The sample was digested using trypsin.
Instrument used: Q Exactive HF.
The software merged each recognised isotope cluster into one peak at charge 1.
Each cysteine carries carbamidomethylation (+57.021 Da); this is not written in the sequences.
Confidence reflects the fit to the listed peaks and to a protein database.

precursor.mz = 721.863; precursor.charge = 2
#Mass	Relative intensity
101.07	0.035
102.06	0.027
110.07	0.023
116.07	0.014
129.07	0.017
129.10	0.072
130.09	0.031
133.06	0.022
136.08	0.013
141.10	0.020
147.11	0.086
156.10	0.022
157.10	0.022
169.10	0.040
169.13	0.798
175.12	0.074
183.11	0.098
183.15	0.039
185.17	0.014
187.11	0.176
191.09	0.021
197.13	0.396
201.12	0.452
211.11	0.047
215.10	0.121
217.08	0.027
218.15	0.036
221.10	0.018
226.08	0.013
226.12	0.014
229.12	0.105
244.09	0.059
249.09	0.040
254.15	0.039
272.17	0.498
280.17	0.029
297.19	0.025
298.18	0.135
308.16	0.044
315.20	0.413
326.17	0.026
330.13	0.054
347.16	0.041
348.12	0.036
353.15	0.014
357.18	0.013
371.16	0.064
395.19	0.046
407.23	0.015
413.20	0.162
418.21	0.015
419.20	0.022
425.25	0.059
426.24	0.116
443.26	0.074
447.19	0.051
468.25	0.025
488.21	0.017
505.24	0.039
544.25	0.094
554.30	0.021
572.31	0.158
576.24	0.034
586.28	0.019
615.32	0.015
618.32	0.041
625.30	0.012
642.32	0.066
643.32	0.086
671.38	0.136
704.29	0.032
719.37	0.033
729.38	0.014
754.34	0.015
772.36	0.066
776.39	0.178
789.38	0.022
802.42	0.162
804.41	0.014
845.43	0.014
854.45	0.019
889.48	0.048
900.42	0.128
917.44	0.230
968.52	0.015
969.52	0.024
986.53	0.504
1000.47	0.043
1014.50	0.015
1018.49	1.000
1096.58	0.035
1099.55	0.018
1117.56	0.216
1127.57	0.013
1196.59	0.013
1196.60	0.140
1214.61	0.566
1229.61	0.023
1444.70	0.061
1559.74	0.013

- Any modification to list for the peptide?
  No reportable modification.

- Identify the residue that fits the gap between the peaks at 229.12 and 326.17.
  Gap 97.05: proline (P), residue mass 97.05.

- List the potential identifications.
  EVPVTDMVEQPAK
How sure: 99%
Lower-ranked matches: none close

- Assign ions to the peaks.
  * 147.11 = y1
* 218.15 = y2
* 315.20 = y3
* 443.26 = y4
* 572.31 = y5
* 671.38 = y6
* 802.42 = y7
* 917.44 = y8
* 1018.49 = y9
* 1117.56 = y10
* 1214.61 = y11
* 229.12 = b2
* 326.17 = b3
* 772.36 = b7
* 1000.47 = b9
* 129.10 = y1-H2O
* 130.09 = y1-NH3
* 297.19 = y3-H2O
* 425.25 = y4-H2O
* 426.24 = y4-NH3
* 554.30 = y5-H2O
* 900.42 = y8-NH3
* 1099.55 = y10-H2O
* 1196.60 = y11-H2O
* 211.11 = b2-H2O
* 308.16 = b3-H2O
* 407.23 = b4-H2O
* 754.34 = b7-H2O
* 102.06 = a1
* 201.12 = a2
* 298.18 = a3
* 141.10 = internal PA-CO
* 169.10 = internal PA
* 169.13 = internal VP-CO
* 197.13 = internal VP
* 217.08 = internal TD
* 226.12 = internal QP
* 348.12 = internal TDM
* 357.18 = internal VEQ
* 413.20 = internal PVTD
* 447.19 = internal VTDM
* 544.25 = internal PVTDM
* 643.32 = internal PVTDMV
* 101.07 = imm Q

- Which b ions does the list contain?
  b2, b3, b7 and b9.

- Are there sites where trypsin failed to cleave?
  There are none.

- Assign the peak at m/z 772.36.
  Ion: b7. m/z: 772.36. Corresponds to the first 7 residues (EVPVTDM), charge 1+.